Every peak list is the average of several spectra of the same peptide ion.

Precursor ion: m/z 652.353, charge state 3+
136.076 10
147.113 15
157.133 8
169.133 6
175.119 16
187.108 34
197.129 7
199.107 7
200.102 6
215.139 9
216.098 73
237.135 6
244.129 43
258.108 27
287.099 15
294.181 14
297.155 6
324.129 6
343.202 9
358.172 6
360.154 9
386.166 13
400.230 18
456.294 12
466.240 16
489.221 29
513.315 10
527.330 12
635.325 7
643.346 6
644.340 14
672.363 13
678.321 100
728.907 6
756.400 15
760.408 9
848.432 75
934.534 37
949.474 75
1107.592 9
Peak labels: 175.119 [y1 +R], 400.230 [y4 +GPA], 513.315 [y5 +I], 1107.592 [y11], 672.363 [y13++ +HV], 728.907 [y14++ +I], 287.099 [b3 +DGN], 386.166 [b4 +V], 644.340 [b13-H2O++], 358.172 [a4]
Potential peptides:
1) DGNVIIHVAN(deam)GITHIGPAR (99%)
Chemical formula: C85H139N27O26
Calculated mass: 1954.0385 Da
Intensity explained: 15%
Backbone bonds with an ion: 8 of 18
Order taken from the database: D1-N3, H7-V8, A9-H14, G16-A18

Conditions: Derived from Escherichia coli. Ion dissociation was performed by HCD.